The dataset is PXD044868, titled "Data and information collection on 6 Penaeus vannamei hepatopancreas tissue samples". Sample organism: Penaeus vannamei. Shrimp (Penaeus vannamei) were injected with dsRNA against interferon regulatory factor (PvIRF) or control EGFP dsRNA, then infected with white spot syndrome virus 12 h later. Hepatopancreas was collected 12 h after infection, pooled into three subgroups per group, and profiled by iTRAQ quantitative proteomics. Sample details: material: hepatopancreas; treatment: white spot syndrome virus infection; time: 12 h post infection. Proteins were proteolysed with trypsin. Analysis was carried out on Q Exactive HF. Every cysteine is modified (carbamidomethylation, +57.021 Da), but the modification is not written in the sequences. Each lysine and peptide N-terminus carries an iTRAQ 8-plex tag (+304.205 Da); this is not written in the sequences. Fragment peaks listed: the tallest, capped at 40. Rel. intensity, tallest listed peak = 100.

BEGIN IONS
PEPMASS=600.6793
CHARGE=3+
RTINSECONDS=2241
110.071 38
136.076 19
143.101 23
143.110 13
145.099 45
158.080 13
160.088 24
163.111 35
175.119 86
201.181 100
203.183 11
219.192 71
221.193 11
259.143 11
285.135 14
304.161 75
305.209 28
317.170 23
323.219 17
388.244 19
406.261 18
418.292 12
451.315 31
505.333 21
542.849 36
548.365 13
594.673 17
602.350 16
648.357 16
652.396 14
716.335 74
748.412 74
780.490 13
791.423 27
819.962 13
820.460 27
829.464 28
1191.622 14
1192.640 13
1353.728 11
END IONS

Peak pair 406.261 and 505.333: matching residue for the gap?
Gap 99.072: valine (V), residue mass 99.068.

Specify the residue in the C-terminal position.
Arginine (R)

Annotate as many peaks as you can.
- y(1), 175.12
- y(2), 304.16
- b(1), 406.26
- b(2), 505.33
- b(4)++, 542.85
- prec-H2O+++, 594.67
- y(7)++, 648.36
- b(3), 652.40
- y(5), 716.34

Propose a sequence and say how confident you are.
TVFKPWEER - 99%

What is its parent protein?
PITH domain-containing protein (C7M84_001891, A0A3R7PQE0), residues 34 to 42.

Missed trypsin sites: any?
There are none.

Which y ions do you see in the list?
y1, y2, y5 and y7.